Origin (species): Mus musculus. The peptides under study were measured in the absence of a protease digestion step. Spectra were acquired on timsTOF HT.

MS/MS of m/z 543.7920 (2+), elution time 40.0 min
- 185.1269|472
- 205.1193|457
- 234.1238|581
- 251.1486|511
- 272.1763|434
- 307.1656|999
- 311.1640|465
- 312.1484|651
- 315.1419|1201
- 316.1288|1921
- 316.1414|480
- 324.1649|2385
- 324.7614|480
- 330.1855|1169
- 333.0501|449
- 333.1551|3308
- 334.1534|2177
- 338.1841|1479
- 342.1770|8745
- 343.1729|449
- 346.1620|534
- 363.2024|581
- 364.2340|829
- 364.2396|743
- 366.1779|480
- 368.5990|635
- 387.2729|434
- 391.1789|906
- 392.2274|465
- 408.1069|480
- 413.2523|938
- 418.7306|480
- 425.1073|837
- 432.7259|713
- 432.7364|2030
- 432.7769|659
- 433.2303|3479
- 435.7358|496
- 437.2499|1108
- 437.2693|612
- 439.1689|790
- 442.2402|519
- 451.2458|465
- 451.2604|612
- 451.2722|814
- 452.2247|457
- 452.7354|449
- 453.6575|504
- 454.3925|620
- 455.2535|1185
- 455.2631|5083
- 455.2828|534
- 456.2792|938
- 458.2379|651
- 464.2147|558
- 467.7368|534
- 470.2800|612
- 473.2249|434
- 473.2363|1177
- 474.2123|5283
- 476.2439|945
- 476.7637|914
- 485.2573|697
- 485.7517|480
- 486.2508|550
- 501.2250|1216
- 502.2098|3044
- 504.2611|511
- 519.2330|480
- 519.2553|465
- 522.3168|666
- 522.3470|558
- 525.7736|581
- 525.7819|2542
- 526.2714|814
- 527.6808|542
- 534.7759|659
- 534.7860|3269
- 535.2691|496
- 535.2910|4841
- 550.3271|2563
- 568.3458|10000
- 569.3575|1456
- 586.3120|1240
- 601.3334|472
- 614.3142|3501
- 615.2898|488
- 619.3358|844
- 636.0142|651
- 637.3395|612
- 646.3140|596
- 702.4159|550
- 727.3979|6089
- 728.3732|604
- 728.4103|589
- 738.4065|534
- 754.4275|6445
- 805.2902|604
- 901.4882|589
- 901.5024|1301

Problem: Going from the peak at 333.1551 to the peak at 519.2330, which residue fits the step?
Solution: Subtraction gives 186.0779, which matches the residue mass of tryptophan (W) (186.0793).

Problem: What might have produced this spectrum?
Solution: QGFWLIHSV
Confidence in the match: firm, 99%

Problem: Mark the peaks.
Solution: y2 205.12; y3 342.18; y4 455.26; y5 568.35; y6 754.43; y7 901.49; y7(2+) 451.25; b3 333.16; b4 519.23; b8(2+) 485.26; y3-H2O 324.16; y4-H2O 437.25; y5-H2O 550.33; y7-H2O(2+) 442.24; b3-H2O 315.14; b3-NH3 316.13; b4-H2O 501.23; b4-NH3 502.21; b5-H2O 614.31; b5-NH3 615.29; b6-H2O 727.40; b6-NH3 728.37; b7-H2O(2+) 432.73; b8-H2O(2+) 476.24; prec-H2O(2+) 534.79; prec-NH3(2+) 535.27; int. IH 251.15; int. FW 334.15; int. IHS 338.18; int. LIH 364.23; int. GFW 391.18; int. WLI 413.25; int. GFWL 504.26